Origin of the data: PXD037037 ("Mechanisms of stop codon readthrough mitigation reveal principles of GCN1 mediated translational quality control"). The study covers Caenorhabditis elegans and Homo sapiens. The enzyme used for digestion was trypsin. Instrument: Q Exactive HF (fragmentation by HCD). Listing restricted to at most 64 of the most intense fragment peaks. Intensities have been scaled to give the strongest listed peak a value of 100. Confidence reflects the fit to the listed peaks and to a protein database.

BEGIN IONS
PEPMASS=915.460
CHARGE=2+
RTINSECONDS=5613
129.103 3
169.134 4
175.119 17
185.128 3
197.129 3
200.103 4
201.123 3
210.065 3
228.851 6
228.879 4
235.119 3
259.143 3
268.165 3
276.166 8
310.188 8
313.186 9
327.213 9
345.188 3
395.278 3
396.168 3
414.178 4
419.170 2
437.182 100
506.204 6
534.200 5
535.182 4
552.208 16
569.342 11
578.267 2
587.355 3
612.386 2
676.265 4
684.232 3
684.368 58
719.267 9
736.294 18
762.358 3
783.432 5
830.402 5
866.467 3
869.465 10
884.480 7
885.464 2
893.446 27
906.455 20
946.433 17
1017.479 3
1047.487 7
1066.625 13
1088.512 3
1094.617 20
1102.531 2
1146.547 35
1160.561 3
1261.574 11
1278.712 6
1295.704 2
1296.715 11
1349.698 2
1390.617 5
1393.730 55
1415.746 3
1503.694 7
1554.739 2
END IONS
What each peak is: none made
What it could be: unassigned
Precursor neutral mass: 1828.905 Da